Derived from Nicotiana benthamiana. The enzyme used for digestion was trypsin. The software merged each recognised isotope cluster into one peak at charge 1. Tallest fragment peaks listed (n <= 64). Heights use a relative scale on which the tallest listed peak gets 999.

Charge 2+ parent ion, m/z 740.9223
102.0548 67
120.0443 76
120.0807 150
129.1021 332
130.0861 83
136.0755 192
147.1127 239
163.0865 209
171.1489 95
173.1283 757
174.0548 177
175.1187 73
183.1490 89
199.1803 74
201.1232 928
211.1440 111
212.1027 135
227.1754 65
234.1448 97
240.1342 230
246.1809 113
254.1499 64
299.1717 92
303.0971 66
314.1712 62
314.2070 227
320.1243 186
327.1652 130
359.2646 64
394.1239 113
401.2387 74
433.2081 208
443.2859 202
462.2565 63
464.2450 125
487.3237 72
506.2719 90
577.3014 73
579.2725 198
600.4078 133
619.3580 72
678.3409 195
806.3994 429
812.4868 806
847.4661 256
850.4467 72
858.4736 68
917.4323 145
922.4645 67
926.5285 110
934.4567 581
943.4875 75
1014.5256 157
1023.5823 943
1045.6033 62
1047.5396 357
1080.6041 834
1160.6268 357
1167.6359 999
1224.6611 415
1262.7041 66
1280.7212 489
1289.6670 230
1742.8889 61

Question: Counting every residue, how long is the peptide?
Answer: Number of residues: 14.

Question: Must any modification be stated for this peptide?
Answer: The answer is no.

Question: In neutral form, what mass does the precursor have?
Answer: The neutral mass is 1479.830 Da, from (m/z − 1.00728) × 2.

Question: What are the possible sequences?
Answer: SILSGPNPDLQIVK (prob. 99%)

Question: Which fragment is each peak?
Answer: y1 = 147.1127, y2 = 246.1809, y3 = 359.2646, y4 = 487.3237, y5 = 600.4078, y7 = 812.4868, y8 = 926.5285, y9 = 1023.5823, y10 = 1080.6041, y11 = 1167.6359, y12 = 1280.7212, b2 = 201.1232, b3 = 314.2070, b4 = 401.2387, y1-H2O = 129.1021, y1-NH3 = 130.0861, y12-H2O = 1262.7041, a2 = 173.1283, int. IL-CO = 199.1803, int. PN = 212.1027, int. IL = 227.1754

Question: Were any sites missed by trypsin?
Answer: Missed sites: 0.

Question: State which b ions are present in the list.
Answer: b2, b3 and b4.

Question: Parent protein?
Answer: Uncharacterized protein At2g34460, chloroplastic-like (LOC104211639, A0A1U7UXY7, Nicotiana sylvestris), residues 99 to 112; it is shared, with other genes numbering 1.